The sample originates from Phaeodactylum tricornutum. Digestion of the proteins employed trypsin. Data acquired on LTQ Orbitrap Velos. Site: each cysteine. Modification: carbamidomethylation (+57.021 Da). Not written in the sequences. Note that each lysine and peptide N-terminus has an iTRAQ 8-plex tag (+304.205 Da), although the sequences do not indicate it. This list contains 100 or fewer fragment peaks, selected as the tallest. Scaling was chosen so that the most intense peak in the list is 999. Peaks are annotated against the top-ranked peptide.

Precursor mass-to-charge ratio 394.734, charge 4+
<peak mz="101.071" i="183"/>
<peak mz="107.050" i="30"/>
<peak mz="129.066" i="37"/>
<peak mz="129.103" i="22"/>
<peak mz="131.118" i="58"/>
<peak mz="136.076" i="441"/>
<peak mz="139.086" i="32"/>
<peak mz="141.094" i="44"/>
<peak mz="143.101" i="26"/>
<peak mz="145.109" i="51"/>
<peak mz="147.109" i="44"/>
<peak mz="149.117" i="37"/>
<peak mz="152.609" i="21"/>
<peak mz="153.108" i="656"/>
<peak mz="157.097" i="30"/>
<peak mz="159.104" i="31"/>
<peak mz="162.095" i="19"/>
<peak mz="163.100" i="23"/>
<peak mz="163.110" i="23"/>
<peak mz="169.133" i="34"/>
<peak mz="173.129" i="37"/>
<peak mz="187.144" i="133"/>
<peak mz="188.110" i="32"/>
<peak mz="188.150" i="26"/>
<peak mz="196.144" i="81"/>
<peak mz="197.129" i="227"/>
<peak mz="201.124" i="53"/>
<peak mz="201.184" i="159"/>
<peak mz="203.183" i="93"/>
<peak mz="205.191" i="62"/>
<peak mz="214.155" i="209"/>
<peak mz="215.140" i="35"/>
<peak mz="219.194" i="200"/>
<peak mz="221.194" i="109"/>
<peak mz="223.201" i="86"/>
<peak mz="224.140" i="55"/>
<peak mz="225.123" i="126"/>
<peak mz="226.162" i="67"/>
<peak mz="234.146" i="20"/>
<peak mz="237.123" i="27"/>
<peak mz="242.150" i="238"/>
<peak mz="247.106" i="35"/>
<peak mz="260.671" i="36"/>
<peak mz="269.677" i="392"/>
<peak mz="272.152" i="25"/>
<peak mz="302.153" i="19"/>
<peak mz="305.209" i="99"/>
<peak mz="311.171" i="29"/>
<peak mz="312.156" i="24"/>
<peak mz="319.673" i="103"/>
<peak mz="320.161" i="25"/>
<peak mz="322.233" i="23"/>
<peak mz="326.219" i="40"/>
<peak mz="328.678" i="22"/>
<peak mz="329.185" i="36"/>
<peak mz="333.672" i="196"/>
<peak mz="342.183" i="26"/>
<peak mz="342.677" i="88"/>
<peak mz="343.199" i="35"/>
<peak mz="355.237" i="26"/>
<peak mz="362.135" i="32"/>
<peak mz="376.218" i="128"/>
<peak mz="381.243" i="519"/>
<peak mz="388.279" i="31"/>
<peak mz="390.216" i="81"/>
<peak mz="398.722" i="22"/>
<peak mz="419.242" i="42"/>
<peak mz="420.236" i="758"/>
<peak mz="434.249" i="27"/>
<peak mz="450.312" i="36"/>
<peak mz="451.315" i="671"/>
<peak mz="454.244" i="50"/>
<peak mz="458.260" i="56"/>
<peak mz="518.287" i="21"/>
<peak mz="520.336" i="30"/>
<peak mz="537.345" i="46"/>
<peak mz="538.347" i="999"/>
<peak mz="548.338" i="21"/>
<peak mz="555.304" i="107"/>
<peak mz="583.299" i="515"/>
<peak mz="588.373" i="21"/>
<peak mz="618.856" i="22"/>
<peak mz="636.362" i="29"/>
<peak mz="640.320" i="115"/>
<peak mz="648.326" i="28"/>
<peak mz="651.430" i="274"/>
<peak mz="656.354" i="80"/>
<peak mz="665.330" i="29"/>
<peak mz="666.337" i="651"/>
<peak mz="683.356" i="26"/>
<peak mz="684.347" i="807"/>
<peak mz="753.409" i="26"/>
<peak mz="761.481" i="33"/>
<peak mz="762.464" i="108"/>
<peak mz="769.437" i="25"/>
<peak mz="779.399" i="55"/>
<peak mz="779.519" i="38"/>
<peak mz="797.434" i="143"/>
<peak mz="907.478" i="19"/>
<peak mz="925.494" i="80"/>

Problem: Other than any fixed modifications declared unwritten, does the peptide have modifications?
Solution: No, there is none to report.

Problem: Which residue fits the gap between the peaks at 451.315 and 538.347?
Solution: They sit 87.032 apart, and that matches serine (S) (residue mass 87.032).

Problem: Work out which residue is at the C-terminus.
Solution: K, that is, lysine.

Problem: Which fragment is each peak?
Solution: 451.32: y1, 226.16: y1++, 538.35: y2, 269.68: y2++, 651.43: y3, 326.22: y3++, 420.24: b1, 583.30: b2, 684.35: b3, 797.43: b4, 925.49: b5, 520.34: y2-H2O, 260.67: y2-H2O++, 761.48: y4-H2O, 762.46: y4-NH3, 381.24: y4-H2O++, 666.34: b3-H2O, 907.48: b5-H2O, 555.30: a2, 656.35: a3, 769.44: a4, 173.13: int(LS-CO), 187.14: int(TI-CO), 197.13: int(TI-H2O), 201.12: int(LS), 214.16: int(IQ-CO), 215.14: int(TI), 242.15: int(IQ), 101.07: immonium Q, 136.08: immonium Y, 305.21: intact tag

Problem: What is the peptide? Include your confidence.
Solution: DYTIQLSK
Conf.: very strong

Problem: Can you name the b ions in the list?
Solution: b1, b2, b3, b4 and b5.